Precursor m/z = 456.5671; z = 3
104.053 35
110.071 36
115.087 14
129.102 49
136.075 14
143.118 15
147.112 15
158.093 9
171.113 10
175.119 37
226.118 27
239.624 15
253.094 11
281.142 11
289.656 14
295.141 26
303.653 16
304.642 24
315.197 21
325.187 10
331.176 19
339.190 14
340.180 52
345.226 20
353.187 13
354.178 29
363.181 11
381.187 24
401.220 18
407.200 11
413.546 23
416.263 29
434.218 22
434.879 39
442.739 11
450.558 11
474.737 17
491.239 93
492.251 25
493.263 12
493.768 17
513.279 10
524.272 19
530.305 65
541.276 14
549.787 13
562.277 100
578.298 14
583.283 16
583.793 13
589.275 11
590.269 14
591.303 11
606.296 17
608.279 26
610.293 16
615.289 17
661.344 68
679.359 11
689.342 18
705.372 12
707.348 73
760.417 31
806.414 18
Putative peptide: PASHGTGVVAGGAMR
Est. probability: 0.90
Modified residues: none; Observed mass: 1366.679 Da
Fragment annotation:
* 104.05 = imm. M
* 110.07 = imm. H
* 143.12 = int(VA-CO)
* 158.09 = y1-NH3
* 171.11 = int(VA)
* 175.12 = y1
* 304.64 = b7++
* 331.18 = y7++
* 354.18 = b8++
* 434.22 = y4
* 450.56 = parent-H2O+++
* 491.24 = y5
* 562.28 = y6
* 590.27 = b7-H2O
* 608.28 = b7
* 661.34 = y7
* 689.34 = b8-H2O
* 707.35 = b8
* 760.42 = y8
* 806.41 = b9

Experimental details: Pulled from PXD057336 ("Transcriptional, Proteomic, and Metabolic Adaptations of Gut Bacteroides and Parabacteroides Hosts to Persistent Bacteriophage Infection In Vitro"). Protein cleavage by trypsin. The instrument was Orbitrap Exploris 480, and the fragmentation method was HCD.